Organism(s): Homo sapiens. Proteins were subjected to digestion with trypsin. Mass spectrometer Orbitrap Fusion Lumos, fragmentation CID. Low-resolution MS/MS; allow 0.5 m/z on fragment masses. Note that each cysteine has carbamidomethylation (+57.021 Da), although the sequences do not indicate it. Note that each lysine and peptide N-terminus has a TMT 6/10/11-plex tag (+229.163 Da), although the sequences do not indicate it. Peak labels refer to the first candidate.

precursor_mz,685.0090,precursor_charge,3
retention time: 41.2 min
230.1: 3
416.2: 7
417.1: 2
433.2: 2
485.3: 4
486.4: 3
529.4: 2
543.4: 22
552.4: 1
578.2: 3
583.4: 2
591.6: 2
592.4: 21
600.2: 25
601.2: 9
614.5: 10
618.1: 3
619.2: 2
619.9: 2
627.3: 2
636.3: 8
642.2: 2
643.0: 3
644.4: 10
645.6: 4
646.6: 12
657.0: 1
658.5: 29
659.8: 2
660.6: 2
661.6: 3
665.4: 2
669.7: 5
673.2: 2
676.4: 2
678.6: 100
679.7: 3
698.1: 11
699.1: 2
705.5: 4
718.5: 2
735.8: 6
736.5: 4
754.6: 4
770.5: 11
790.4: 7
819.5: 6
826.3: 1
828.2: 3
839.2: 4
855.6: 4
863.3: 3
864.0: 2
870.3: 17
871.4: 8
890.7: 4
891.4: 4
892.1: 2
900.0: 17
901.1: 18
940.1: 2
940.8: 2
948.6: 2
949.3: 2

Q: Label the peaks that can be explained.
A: 644.4 [y6], 870.3 [y8 +PE], 614.5 [y9^2 +K], 678.6 [y11^2 +GA], 735.8 [y12^2 +D], 819.5 [y13^2 +S[Phospho]], 416.2 [b2 +AD], 698.1 [b4 +S[Phospho]D], 592.4 [b7^2 +GAK], 627.3 [y6-NH3], 770.5 [y13-H3PO4^2], 600.2 [b4-H3PO4], 543.4 [b7-H3PO4^2], 754.6 [b11-H3PO4^2], 855.6 [b13-H3PO4^2], 417.1 [b2 13C], 601.2 [b4-H3PO4 13C], 645.6 [y6 13C], 699.1 [b4 13C], 871.4 [y8 13C]

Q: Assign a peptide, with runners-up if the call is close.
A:
1) ADS[Phospho]DGAKPEPVAMAR 99%

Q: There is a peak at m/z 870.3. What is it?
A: What appears at m/z 870.3 is y8, namely the last 8 residues (PEPVAMAR), charge 1+.

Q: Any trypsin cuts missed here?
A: Zero.